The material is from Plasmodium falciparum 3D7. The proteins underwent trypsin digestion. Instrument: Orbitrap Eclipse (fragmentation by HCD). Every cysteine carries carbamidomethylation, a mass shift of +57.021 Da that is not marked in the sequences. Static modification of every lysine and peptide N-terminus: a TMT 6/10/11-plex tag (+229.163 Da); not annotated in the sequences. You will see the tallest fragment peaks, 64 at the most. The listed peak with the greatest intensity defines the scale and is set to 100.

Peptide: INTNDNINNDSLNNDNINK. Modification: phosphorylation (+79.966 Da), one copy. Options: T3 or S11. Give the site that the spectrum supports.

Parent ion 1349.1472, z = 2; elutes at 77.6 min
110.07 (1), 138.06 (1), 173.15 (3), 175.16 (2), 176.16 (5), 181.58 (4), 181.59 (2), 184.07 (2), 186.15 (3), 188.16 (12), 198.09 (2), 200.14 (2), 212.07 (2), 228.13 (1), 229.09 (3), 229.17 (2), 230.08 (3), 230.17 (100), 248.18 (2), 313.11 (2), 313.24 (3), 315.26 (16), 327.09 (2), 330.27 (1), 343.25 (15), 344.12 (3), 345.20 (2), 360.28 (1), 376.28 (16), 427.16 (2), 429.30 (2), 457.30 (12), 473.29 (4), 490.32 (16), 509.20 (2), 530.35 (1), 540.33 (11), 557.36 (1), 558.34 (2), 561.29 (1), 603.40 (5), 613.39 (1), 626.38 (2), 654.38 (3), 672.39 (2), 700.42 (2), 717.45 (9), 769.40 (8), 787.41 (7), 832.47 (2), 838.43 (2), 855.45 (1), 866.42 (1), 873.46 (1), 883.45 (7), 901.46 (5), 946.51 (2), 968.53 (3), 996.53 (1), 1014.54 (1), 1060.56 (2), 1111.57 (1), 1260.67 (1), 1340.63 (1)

Answer: S11 (INTNDNINNDS[+79.9663]LNNDNINK). The evidence from b4 at 672.39, b5 at 787.41 and b6 at 901.46 fits S11 and not T3.

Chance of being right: 0.99
Fragment annotation: 230.17 -> cleaved tag | 376.28 -> y1 | 490.32 -> y2 | 315.26 -> a1 | 343.25 -> b1 | 457.30 -> b2 | 540.33 -> b3-H2O | 717.45 -> y4 | 769.40 -> b5-H2O | 883.45 -> b6-H2O | 787.41 -> b5 | 901.46 -> b6 | 603.40 -> y3 | 473.29 -> y2-NH3 | 654.38 -> b4-H2O | 230.08 -> int(ND) | 229.09 -> int(NN) | 344.12 -> int(NDN) | 832.47 -> y5 | 672.39 -> b4 | 429.30 -> a2 | 558.34 -> b3 | 200.14 -> int(NI-CO) | 700.42 -> y4-NH3 | 946.51 -> y6 | 1060.56 -> y7 | 996.53 -> b7-H2O | 1340.63 -> y9 | 873.46 -> a6 | 530.35 -> a3 | 1111.57 -> b8-NH3 | 228.13 -> int(NI) | 1014.54 -> b7